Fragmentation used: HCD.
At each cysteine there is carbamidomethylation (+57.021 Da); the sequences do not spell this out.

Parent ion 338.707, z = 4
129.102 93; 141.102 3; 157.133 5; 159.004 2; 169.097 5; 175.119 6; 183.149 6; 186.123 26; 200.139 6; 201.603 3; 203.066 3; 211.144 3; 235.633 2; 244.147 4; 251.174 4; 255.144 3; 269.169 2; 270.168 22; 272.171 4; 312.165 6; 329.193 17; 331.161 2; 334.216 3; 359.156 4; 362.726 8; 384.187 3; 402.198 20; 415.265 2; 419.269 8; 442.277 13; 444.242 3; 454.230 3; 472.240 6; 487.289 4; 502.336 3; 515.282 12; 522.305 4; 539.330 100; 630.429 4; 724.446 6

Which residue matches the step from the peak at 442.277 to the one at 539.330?
Gap: 97.053 | Match: proline (P) | Residue mass: 97.053

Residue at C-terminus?
Arginine (R)

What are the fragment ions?
y1 +R at 175.119, y2 +P at 272.171, y3 +G at 329.193, y4 +L at 442.277, y5 +P at 539.330, y5²⁺ at 270.168, y6²⁺ +K at 334.216, y7 +G at 724.446, y7²⁺ at 362.726, y8²⁺ +L at 419.269, b2 +AK at 200.139, b4 +SD at 402.198, b4²⁺ at 201.603, b5 +L at 515.282, y2-NH3 at 255.144, y3-NH3 at 312.165, y5-NH3 at 522.305, b4-H2O at 384.187, a5 at 487.289, int(PL-CO) at 183.149, int(GK) at 186.123, int(SD) at 203.066, int(PL) at 211.144, int(KSD) at 331.161, int(KSDL) at 444.242

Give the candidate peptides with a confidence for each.
#1 AKSDLLGKPLGPR | near certain, 99%